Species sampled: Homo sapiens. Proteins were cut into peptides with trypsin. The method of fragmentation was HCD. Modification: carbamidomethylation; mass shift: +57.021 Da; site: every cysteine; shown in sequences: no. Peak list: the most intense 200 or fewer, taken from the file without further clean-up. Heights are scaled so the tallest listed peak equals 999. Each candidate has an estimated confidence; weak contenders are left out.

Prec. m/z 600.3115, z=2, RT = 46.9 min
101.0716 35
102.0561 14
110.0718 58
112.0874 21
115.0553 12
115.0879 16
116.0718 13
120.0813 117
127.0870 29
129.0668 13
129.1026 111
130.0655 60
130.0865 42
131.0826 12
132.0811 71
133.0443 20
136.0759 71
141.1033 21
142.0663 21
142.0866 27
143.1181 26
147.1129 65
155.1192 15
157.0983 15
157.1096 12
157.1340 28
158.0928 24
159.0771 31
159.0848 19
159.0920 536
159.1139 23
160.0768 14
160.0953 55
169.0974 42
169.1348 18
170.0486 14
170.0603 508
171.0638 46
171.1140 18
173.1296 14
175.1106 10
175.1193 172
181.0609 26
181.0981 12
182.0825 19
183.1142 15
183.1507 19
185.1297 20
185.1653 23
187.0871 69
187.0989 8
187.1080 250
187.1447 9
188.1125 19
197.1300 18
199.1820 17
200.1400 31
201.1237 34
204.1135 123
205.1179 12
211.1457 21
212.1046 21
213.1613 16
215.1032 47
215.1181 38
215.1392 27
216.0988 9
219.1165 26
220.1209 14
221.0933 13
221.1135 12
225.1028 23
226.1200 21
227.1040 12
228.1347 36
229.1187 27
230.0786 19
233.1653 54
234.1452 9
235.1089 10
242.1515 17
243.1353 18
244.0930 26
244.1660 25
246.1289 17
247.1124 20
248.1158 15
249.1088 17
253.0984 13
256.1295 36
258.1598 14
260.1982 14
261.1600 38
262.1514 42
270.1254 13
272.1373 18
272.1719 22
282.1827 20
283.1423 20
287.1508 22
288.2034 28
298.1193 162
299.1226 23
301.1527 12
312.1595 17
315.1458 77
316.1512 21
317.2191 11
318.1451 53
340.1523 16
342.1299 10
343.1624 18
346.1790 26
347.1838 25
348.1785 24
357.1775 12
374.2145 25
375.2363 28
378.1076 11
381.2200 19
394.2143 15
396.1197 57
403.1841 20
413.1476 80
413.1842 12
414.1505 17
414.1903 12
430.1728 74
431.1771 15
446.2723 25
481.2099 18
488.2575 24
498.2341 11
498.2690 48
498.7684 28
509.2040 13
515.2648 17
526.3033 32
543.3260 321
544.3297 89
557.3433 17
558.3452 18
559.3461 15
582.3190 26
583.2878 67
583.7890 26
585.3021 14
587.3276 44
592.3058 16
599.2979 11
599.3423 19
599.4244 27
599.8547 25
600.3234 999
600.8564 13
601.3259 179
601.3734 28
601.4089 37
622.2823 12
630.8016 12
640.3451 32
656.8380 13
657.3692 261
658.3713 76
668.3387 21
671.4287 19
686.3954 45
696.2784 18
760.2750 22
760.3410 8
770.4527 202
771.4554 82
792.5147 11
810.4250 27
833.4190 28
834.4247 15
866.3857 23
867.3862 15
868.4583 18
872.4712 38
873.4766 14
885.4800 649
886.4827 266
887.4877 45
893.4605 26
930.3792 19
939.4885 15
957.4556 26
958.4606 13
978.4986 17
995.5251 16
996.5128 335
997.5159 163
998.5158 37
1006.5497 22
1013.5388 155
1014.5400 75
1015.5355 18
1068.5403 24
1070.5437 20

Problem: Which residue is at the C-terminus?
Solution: R, arginine.

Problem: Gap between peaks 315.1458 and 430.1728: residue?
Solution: Peak-to-peak difference 115.0270; matches aspartate (D), residue mass 115.0269.

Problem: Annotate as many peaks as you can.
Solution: 175.1193 [y1]; 262.1514 [y2]; 375.2363 [y3]; 446.2723 [y4]; 543.3260 [y5]; 657.3692 [y6]; 770.4527 [y7]; 885.4800 [y8]; 1013.5388 [y9]; 315.1458 [b2]; 430.1728 [b3]; 157.1096 [y1-H2O]; 158.0928 [y1-NH3]; 526.3033 [y5-NH3]; 640.3451 [y6-NH3]; 868.4583 [y8-NH3]; 995.5251 [y9-H2O]; 996.5128 [y9-NH3]; 498.2690 [y9-H2O^2+]; 298.1193 [b2-NH3]; 413.1476 [b3-NH3]; 287.1508 [a2]; 141.1033 [internal PA-CO]; 157.1340 [internal AL-CO]; 169.0974 [internal PA]; 173.1296 [internal LS-CO]; 183.1142 [internal LS-H2O]; 185.1297 [internal AL]; 200.1400 [internal IN-CO]; 201.1237 [internal LS]; 212.1046 [internal NP]; 216.0988 [internal QD-CO]; 228.1347 [internal IN]; 229.1187 [internal DI]; 244.0930 [internal QD]; 282.1827 [internal PAL]; 283.1423 [internal NPA]; 343.1624 [internal DIN]; 357.1775 [internal QDI]; 101.0716 [immonium Q]; 112.0874 [immonium R-NH3]; 159.0920 [immonium W]; 160.0953 [immonium W iso1]; 299.1226 [b2-NH3 iso1]; 316.1512 [b2 iso1]; 414.1505 [b3-NH3 iso1]; 431.1771 [b3 iso1]; 498.7684 [y9-H2O^2+ iso1]; 544.3297 [y5 iso1]; 658.3713 [y6 iso1]; 771.4554 [y7 iso1]; 886.4827 [y8 iso1]; 887.4877 [y8 iso2]; 997.5159 [y9-NH3 iso1]; 998.5158 [y9-NH3 iso2]; 1014.5400 [y9 iso1]; 1015.5355 [y9 iso2]

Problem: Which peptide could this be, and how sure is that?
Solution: WQDINPALSR
Est. probability: 99%